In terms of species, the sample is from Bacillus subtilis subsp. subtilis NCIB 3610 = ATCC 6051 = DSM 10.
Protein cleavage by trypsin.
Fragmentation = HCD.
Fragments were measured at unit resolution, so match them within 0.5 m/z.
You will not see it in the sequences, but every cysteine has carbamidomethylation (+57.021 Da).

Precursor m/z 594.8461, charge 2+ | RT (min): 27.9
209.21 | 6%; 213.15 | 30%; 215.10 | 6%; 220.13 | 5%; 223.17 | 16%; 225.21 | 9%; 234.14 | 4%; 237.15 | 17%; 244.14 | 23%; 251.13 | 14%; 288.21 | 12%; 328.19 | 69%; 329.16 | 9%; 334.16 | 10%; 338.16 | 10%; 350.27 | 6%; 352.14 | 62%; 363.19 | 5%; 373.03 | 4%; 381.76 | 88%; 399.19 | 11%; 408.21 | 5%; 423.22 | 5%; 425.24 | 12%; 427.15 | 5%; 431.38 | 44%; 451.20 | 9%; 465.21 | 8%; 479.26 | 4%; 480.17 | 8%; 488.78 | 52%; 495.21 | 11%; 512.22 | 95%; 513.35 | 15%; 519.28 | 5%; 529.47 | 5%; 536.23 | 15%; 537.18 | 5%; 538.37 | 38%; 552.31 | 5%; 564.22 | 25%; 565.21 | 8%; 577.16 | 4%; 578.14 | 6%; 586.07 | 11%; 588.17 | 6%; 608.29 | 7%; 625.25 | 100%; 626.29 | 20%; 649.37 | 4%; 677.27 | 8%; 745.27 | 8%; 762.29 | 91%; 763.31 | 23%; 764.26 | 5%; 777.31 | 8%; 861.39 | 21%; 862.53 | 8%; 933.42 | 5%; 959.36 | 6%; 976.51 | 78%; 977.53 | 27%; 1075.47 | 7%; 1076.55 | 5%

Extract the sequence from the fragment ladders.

Precursor at m/z 594.8461 and 2+, hence neutral mass 1187.678 Da.

From the C-terminus, the y series, with water plus one proton (19.018) as its origin:
y2 288.21: +269.19 = a gap consistent with L/I + R
y3 425.24: +137.03 = H
y4 512.22: +86.98 = S
y5 625.25: +113.03 = L/I
y6 762.29: +137.04 = H
y7 861.39: +99.10 = V
y8 976.51: +115.12 = D
y9 1075.47: +98.96 = V
Last y ion to whole peptide (MH+): 113.21 = L/I

b series from the N-terminal end, starting value H+ (1.007):
b2 213.15: +212.14 = a gap consistent with D + P, or L/I + V
b3 328.19: +115.04 = D
b4 427.15: +98.96 = V
b5 564.22: +137.07 = H
b6 677.27: +113.05 = L/I

The steps fix LVDVHLSH<269.19>, where a mass stands for residues that they leave open. L stands for leucine or isoleucine, which have the same mass.

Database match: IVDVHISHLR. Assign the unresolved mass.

269.19: LR, 269.185 by calculation
The whole peptide comes to 1187.677 Da, against 1187.678 measured.

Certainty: firm
Marked peaks: [(625.25, "y5"), (512.22, "y4"), (762.29, "y6"), (381.76, "y6++"), (976.51, "y8"), (328.19, "b3"), (488.78, "y8++"), (431.38, "y7++"), (538.37, "y9++"), (213.15, "b2"), (977.53, "y8 isotope"), (564.22, "b5"), (763.31, "y6 isotope"), (861.39, "y7"), (626.29, "y5 isotope"), (513.35, "y4 isotope"), (536.23, "a5"), (288.21, "y2"), (425.24, "y3"), (399.19, "a4"), (586.07, "precursor-H2O++"), (495.21, "y4-NH3"), (451.20, "b8++"), (677.27, "b6"), (565.21, "b5 isotope"), (862.53, "y7 isotope"), (1075.47, "y9"), (608.29, "y5-NH3"), (427.15, "b4"), (1076.55, "y9 isotope"), (408.21, "y3-NH3"), (649.37, "a6")]